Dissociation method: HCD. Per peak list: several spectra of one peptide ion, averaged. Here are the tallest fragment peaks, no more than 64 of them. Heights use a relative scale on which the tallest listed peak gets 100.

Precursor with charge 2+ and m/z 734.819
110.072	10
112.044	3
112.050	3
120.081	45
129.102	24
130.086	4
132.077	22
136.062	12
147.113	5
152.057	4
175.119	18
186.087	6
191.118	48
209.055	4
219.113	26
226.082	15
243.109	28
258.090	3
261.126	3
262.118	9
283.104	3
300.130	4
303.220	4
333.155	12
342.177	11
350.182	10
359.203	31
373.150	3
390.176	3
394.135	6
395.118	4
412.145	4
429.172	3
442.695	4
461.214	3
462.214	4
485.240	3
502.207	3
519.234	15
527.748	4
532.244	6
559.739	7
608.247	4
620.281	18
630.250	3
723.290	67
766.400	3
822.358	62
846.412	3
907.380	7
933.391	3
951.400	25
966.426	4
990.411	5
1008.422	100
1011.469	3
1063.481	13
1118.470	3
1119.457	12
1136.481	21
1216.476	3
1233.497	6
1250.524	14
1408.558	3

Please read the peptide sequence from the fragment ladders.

With m/z 734.819 and charge 2+, the precursor has a neutral mass of 1467.623 Da.

y series (read from the C-terminus; start 19.018, water plus a proton):
y1 175.119: +156.101 = R
y3 359.203: +184.084 = a mass that would fit P + S
y? 519.234: +160.031 = a mass that would fit C + G
y? 620.281: +101.047 = T
y? 723.290: +103.009 = C
y? 822.358: +99.068 = V
y? 951.400: +129.042 = E
y? 1008.422: +57.022 = G
y? 1136.481: +128.059 = Q
y? 1250.524: +114.043 = N
Interval from the last y ion to the full peptide (MH+): 218.11 = a mass that would fit A + F

Start at 1.007 (a proton) and follow the b series from the N-terminus:
b2 219.113: +218.106 = a mass that would fit A + F
b3 333.155: +114.042 = N
b4 461.214: +128.059 = Q

That gives [gap 218.106]NQGEVCT[gap 160.031][gap 184.084]R; these steps do not settle the rest.

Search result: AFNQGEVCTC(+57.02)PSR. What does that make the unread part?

The gap of 218.106 is AF, calculated 218.106.
The gap of 160.031 is C(+57.02), calculated 160.031.
The gap of 184.084 is PS, calculated 184.085.
Peptide mass: 1467.623 Da (calculated).

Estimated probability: 99%
Peaks accounted for: 175.119 is y1; 359.203 is y3; 519.234 is y4; 620.281 is y5; 723.290 is y6; 822.358 is y7; 951.400 is y8; 1008.422 is y9; 1136.481 is y10; 1250.524 is y11; 219.113 is b2; 333.155 is b3; 461.214 is b4; 342.177 is y3-NH3; 502.207 is y4-NH3; 990.411 is y9-H2O; 1118.470 is y10-H2O; 1119.457 is y10-NH3; 559.739 is y10-H2O++; 1233.497 is y11-NH3; 630.250 is b6-NH3; 191.118 is a2; 186.087 is internal QG; 243.109 is internal NQ; 258.090 is internal C(+57.02)P; 262.118 is internal FN; 300.130 is internal NQG; 390.176 is internal FNQ; 429.172 is internal NQGE; 120.081 is immonium F